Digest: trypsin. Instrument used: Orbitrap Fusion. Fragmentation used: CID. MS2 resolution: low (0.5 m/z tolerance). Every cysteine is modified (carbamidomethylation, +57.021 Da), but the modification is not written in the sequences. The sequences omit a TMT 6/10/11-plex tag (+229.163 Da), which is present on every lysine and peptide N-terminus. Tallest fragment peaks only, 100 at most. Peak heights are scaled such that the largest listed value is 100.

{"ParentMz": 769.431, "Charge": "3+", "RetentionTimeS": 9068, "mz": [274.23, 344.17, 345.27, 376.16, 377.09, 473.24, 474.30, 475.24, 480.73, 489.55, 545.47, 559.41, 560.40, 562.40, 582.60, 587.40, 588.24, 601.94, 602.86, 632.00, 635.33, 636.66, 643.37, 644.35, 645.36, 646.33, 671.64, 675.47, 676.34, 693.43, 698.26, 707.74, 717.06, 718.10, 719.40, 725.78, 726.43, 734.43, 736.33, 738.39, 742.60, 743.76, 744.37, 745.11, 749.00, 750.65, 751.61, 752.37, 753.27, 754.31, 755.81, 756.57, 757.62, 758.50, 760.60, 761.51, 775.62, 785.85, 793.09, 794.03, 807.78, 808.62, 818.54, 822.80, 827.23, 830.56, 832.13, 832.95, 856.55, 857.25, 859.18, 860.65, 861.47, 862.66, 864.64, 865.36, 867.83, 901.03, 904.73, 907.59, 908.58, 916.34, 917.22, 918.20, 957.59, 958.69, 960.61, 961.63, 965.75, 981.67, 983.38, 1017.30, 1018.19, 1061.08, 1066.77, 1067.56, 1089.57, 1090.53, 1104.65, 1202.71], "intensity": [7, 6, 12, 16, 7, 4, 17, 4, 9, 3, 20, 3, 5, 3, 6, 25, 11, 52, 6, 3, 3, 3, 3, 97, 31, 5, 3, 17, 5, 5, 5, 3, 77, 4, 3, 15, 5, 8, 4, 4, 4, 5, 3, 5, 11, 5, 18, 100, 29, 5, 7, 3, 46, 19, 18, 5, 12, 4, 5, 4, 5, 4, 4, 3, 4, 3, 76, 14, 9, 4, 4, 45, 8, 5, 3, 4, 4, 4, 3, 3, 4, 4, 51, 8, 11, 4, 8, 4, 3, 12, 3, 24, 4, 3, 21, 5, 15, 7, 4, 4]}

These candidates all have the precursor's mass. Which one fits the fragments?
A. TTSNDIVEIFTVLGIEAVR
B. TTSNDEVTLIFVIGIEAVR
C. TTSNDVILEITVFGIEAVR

A

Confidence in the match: 0.99
Marked peaks:
mz,ion
274.23,y2
345.27,y3
474.30,y4
587.40,y5
644.35,y6
757.62,y7
856.55,y8
957.59,y9
1104.65,y10
960.61,b7
1089.57,b8
545.47,b8^2+
1202.71,b9
601.94,b9^2+
675.47,b10^2+
725.78,b11^2+
775.62,b12^2+
832.13,b13^2+
860.65,b14^2+
917.22,b15^2+
981.67,b16^2+
1017.30,b17^2+
1066.77,b18^2+
717.06,b11-18^2+
475.24,y4 iso1
588.24,y5 iso1
645.36,y6 iso1
758.50,y7 iso1
958.69,y9 iso1
961.63,b7 iso1
1090.53,b8 iso1